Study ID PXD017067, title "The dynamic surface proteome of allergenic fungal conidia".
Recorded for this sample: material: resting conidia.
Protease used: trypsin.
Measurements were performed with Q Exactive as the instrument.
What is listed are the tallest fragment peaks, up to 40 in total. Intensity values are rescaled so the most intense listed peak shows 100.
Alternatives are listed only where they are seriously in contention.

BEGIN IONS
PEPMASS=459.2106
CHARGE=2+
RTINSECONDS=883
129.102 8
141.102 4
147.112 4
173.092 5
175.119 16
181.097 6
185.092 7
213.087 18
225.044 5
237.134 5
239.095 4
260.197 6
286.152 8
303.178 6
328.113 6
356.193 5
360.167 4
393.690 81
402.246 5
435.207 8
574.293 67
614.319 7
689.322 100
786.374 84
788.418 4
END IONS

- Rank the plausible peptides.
  MPDDGVQR
Confidence: firm
Not ruled out: none

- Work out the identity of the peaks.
  175.119,y1
185.092,PD-CO internal
213.087,PD internal
286.152,y2-NH3
303.178,y2
328.113,PDD internal
393.690,y7(2+)
402.246,y3
574.293,y5
689.322,y6
786.374,y7

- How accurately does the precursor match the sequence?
  The computed m/z is 459.2109; the error is therefore -0.7 ppm.

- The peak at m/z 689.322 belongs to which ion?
  The peak at m/z 689.322 is the ion y6, which here means the last 6 residues (DDGVQR), charge 1+.

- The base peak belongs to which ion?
  That's y6 at m/z 689.322, in other words the last 6 residues (DDGVQR), charge 1+.

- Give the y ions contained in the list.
  y1, y2, y3, y5, y6 and y7.